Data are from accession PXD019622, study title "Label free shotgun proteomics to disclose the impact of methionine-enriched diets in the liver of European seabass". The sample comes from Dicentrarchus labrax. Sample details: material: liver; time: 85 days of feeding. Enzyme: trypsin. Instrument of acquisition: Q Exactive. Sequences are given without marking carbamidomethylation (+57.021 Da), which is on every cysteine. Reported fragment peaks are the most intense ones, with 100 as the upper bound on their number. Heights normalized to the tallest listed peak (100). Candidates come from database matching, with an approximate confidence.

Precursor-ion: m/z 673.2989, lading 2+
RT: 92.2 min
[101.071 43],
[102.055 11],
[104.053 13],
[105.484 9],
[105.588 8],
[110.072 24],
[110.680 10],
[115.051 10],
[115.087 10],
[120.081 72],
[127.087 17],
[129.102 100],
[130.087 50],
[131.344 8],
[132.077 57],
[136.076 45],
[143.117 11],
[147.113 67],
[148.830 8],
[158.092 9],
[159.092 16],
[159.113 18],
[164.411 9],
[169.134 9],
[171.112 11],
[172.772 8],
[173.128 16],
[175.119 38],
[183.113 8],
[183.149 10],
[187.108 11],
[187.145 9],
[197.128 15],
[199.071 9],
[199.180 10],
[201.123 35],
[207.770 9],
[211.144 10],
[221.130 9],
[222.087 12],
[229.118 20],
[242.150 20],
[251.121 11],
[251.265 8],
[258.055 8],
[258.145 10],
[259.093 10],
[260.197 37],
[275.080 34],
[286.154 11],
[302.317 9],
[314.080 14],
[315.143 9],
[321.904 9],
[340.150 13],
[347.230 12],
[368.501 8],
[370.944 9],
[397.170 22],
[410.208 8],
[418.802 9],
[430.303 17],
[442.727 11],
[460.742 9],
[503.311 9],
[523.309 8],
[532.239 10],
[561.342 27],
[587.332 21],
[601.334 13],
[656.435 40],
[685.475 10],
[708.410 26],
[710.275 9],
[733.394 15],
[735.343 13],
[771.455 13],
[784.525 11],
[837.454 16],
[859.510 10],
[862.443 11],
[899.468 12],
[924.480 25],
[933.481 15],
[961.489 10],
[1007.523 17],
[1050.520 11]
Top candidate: NCM[+15.9949]SEFMGLIK
Estimated probability: 99%
Elemental formula: C56H92N14O18S3; Theoretical neutral mass: 1344.5876 Da; Precursor mass error: -3.2 ppm; Share of listed intensity explained: 34%; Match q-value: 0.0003; Neutral mass: 1344.583 Da; Residues the ladder does not order: N1-C2, G8-L9
What each peak is: 102.06: imm. E; 104.05: imm. M; 120.08: imm. F; 129.10: y_1-H2O; 130.09: y_1-NH3; 147.11: y_1; 258.06: b_2-NH3; 260.20: y_2; 275.08: b_2; 430.30: y_4; 561.34: y_5; 708.41: y_6; 837.45: y_7; 924.48: y_8; 1007.52: y_9-CH4SO